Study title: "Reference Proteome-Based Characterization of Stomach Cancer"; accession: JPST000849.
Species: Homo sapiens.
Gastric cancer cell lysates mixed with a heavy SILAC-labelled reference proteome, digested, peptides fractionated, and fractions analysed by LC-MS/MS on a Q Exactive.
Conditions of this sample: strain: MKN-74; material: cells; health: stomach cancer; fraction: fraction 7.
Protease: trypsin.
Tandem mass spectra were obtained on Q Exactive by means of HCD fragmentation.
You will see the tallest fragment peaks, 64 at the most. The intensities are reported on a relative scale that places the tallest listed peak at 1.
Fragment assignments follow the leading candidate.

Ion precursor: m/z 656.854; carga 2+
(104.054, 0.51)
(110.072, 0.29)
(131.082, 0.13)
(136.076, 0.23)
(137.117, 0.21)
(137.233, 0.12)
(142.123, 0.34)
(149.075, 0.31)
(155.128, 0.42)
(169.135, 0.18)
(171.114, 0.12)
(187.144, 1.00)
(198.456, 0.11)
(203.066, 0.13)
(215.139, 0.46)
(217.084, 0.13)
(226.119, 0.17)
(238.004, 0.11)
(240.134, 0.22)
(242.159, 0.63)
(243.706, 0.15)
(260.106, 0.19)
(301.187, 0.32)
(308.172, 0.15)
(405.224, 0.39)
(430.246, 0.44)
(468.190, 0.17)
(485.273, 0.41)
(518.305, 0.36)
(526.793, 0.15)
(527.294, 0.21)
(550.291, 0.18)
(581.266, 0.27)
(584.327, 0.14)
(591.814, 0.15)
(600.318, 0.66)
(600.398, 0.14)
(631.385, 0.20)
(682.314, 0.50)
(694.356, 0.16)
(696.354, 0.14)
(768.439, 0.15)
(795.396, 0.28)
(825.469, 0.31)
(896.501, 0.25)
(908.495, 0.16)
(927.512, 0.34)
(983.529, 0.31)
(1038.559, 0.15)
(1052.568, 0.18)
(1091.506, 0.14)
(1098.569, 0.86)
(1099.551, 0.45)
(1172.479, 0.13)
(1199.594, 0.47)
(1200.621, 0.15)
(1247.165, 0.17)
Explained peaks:
y1 +K[Label:13C(6)15N(2)] 155.128
y2 +S 242.159
y3 +Y 405.224
y4 +L 518.305
y5 +I 631.385
y6 +H 768.439
y7 +G 825.469
y8 +A 896.501
y9 +S 983.529
y10 +D 1098.569
y11 +T 1199.594
y11++ 600.318
b2 +IT 215.139
b7 682.314
b8 +I 795.396
b9 +L 908.495
y1-H2O 137.117
a2 187.144
int(DS) 203.066
int(GHI) 308.172
int(HILY) 527.294
H immonium 110.072
Y immonium 136.076
Proposed peptide: ITDSAGHILYSK[Label:13C(6)15N(2)]
Match confidence: 0.99
Modifications: a heavy SILAC label on K12
Elemental formula: C52[13C]6H93N13[15N]2O19
Theoretical neutral mass: 1311.6914 Da
Explained intensity: 55%
Cleavages seen: 11 of 11
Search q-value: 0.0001
Source protein: Transmembrane emp24 domain-containing protein 10 (TMED10, P49755)